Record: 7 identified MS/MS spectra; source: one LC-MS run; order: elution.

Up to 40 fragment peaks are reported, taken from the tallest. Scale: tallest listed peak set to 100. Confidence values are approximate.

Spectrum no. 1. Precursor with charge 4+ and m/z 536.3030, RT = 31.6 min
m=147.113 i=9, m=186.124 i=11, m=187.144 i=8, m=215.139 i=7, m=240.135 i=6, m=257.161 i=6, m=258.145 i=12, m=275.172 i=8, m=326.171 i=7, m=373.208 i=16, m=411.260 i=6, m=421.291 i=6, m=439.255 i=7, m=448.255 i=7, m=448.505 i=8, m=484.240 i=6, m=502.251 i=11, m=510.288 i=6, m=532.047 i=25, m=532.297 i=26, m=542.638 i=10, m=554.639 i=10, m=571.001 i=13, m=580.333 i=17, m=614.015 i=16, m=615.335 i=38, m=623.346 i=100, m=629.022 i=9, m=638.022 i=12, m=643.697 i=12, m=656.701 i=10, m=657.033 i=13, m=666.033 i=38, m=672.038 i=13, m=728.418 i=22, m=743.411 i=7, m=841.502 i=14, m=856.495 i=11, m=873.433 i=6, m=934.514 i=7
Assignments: 147.113 is y1, 275.172 is y2, 623.346 is y10 2+, 643.697 is y17 3+, 542.638 is b15 3+, 580.333 is b16 3+, 934.514 is b17 2+, 666.033 is b18 3+, 257.161 is y2-H2O, 258.145 is y2-NH3, 186.124 is a2, 532.047 is precursor-NH3 4+, 532.297 is precursor-NH3 4+ 13C
Assignment: NVVGGRRSAWRVISSIEQK
Chance of being right: 90%
Molecular formula: C92H156N32O27; Intensity explained: 49%
Further peaks fit a co-eluting peptide: ETLIIEPEK, charge 2, m/z 536.30; its peaks: 373.208 is y3, 502.251 is y4, 615.335 is y5, 728.418 is y6, 841.502 is y7

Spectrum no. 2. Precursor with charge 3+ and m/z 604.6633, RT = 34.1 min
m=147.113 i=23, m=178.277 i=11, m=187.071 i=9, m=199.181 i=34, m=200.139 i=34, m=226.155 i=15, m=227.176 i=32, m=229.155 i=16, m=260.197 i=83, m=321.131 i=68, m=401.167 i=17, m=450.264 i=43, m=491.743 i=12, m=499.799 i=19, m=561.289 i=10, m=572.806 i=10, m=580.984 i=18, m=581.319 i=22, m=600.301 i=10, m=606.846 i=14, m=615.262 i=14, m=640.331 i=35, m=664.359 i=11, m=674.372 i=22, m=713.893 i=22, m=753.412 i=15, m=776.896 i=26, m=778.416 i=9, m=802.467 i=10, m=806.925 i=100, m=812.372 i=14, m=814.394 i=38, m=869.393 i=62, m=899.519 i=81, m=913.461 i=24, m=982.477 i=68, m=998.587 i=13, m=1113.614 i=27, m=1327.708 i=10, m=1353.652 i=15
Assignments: 147.113 is y1, 260.197 is y2, 561.289 is y5, 674.372 is y6, 802.467 is y7, 899.519 is y8, 450.264 is y8 2+, 998.587 is y9, 499.799 is y9 2+, 1113.614 is y10, 606.846 is y11 2+, 1327.708 is y12, 664.359 is y12 2+, 713.893 is y13 2+, 778.416 is y14 2+, 806.925 is y15 2+, 580.984 is y16 3+, 200.139 is b2, 600.301 is b6, 814.394 is b8, 913.461 is b9, 776.896 is b15 2+, 187.071 is GE internal, 226.155 is PK internal, 401.167 is GEVD internal, 640.331 is PKLEGD internal, 581.319 is y16 3+ 13C
Assignment: AKGEVDVDVPKLEGDLK
Chance of being right: 99%
Molecular formula: C79H134N20O28; Intensity explained: 67%

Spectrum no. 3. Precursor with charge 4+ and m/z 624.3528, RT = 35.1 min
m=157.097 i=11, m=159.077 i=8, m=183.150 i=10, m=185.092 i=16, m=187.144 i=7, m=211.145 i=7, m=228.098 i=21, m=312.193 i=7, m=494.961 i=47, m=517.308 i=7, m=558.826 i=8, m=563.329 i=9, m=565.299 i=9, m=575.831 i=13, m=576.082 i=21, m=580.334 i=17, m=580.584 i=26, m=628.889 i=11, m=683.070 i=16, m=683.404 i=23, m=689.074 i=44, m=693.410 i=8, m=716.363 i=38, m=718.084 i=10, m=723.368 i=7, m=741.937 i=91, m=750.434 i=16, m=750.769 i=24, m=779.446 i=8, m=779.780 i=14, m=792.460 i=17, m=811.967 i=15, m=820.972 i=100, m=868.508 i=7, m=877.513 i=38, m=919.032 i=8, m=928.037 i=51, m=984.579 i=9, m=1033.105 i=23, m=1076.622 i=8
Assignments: 628.889 is y11 2+, 693.410 is y12 2+, 741.937 is y13 2+, 494.961 is y13 3+, 792.460 is y14 2+, 820.972 is y15 2+, 877.513 is y16 2+, 928.037 is y17 2+, 984.579 is y18 2+, 1033.105 is y19 2+, 689.074 is y19 3+, 1076.622 is y20 2+, 718.084 is y20 3+, 750.434 is y21 3+, 779.446 is y22 3+, 159.077 is b2, 811.967 is y15-H2O 2+, 868.508 is y16-H2O 2+, 919.032 is y17-H2O 2+, 228.098 is b3-H2O, 723.368 is b8-H2O, 157.097 is SP-CO internal, 183.150 is PL-CO internal, 185.092 is SP internal, 211.145 is PL internal, 312.193 is PLT internal, 750.769 is y21 3+ 13C, 779.780 is y22 3+ 13C
Assignment: ASSPSPLTIGTPESQRKPSIILSK
Chance of being right: 99%
Molecular formula: C109H188N30O36; Intensity explained: 77%

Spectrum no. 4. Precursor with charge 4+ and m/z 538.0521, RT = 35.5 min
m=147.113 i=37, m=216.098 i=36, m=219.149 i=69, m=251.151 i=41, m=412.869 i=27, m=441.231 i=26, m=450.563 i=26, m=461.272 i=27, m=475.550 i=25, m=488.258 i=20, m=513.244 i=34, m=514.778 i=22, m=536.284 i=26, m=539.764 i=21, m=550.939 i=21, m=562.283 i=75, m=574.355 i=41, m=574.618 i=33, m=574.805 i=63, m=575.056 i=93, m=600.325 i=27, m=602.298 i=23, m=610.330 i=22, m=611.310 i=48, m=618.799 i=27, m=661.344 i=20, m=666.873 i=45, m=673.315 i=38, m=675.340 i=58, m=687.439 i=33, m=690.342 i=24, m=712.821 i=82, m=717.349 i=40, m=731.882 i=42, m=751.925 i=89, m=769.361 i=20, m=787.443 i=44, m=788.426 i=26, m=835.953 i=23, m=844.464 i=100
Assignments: 147.113 is y1, 461.272 is y4, 574.355 is y5, 687.439 is y6, 539.764 is b8 2+, 618.799 is b10 2+, 412.869 is b10 3+, 675.340 is b11 2+, 450.563 is b11 3+, 731.882 is b12 2+, 488.258 is b12 3+, 788.426 is b13 2+, 835.953 is b14-H2O 2+
Assignment: ERC(+57.02)RIEPHTGLLLLSVQK
Chance of being right: 90%
Molecular formula: C93H161N29O27S; Intensity explained: 26%

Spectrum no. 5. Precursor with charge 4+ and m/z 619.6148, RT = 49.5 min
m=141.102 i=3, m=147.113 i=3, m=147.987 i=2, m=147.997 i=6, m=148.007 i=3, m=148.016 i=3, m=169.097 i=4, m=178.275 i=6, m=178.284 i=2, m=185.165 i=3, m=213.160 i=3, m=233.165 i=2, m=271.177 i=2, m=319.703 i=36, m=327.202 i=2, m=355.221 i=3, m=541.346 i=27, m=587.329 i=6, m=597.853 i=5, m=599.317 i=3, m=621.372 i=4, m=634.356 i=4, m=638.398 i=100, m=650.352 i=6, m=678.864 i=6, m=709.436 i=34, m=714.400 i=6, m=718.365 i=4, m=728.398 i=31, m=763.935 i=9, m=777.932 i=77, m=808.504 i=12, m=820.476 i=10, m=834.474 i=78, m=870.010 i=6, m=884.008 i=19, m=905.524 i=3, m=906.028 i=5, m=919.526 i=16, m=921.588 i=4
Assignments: 541.346 is y5, 271.177 is y5 2+, 638.398 is y6, 319.703 is y6 2+, 709.436 is y7, 355.221 is y7 2+, 808.504 is y8, 921.588 is y9, 650.352 is b11 2+, 678.864 is b12 2+, 728.398 is b13 2+, 777.932 is b14 2+, 834.474 is b15 2+, 884.008 is b16 2+, 919.526 is b17 2+, 621.372 is y6-NH3, 141.102 is AP-CO internal, 169.097 is AP internal, 185.165 is VL-CO internal, 213.160 is VL internal
Assignment: RNIPMLFVRGDGVVLVAPPLRVG
Chance of being right: 90%
Molecular formula: C113H191N33O27S; Intensity explained: 84%

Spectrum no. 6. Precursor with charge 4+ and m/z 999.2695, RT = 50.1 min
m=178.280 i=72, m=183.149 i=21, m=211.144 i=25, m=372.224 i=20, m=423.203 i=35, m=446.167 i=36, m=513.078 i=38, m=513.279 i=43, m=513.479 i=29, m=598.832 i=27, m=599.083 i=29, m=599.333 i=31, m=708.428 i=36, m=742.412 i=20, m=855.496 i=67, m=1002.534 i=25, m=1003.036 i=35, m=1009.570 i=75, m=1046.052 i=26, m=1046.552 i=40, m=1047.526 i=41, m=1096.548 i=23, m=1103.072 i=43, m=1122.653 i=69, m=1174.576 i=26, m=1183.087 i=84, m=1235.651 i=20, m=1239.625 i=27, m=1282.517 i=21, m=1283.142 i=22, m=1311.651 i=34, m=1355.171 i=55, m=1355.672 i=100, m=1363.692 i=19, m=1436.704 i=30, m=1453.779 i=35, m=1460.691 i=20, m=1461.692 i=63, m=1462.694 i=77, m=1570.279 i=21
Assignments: 1363.692 is y12, 1002.534 is y18 2+, 1046.052 is y19 2+, 1103.072 is y20 2+, 1183.087 is y21 2+, 1239.625 is y22 2+, 1283.142 is y23 2+, 1311.651 is y24 2+, 1355.171 is y25 2+, 1436.704 is y26 2+, 1570.279 is y29 2+, 211.144 is b2, 708.428 is b7, 855.496 is b8, 1009.570 is b10, 1122.653 is b11, 1174.576 is y21-NH3 2+, 183.149 is a2, 1003.036 is y18 2+ 13C, 1046.552 is y19 2+ 13C, 1355.672 is y25 2+ 13C
Assignment: LPLSSPIFPGLYSGSLC(+57.02)NSGLNSRLPAGYSHSLQYLK
Chance of being right: 90%
Molecular formula: C181H281N47O53S; Intensity explained: 56%

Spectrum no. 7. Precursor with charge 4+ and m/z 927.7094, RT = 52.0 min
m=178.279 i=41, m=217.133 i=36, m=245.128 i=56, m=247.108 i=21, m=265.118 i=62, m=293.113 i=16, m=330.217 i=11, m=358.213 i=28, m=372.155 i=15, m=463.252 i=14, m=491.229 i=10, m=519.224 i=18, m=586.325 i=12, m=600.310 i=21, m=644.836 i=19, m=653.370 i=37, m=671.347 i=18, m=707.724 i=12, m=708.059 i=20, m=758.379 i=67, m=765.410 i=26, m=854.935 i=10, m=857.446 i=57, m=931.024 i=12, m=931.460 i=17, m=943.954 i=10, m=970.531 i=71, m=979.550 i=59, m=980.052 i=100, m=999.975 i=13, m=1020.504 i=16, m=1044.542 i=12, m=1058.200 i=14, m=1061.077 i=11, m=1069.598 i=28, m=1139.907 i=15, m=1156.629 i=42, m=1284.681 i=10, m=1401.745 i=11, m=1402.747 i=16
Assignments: 463.252 is y5, 600.310 is y6, 671.347 is y7, 758.379 is y8, 857.446 is y9, 970.531 is y10, 1069.598 is y11, 1156.629 is y12, 1284.681 is y13, 943.954 is y18 2+, 293.113 is b2, 854.935 is y17-H2O 2+, 372.155 is b3-H2O, 519.224 is b4-H2O, 931.460 is b8-H2O, 265.118 is a2, 217.133 is PF-CO internal, 245.128 is PF internal, 358.213 is PFI internal, 586.325 is PFILD internal
Assignment: EYPFILDAFQREAIQC(+57.02)VDNNQSVLVSAHTSAGK
Chance of being right: 90%
Molecular formula: C162H251N45O53S; Intensity explained: 56%

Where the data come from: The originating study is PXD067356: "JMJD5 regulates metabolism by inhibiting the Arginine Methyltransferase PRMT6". Organisms in this study: Homo sapiens and Mus musculus. Experimental condition: genotype: JMJD5 catalytically dead mutant. Digestion protease: trypsin. Fragmentation by HCD; spectra measured on Orbitrap Fusion Lumos.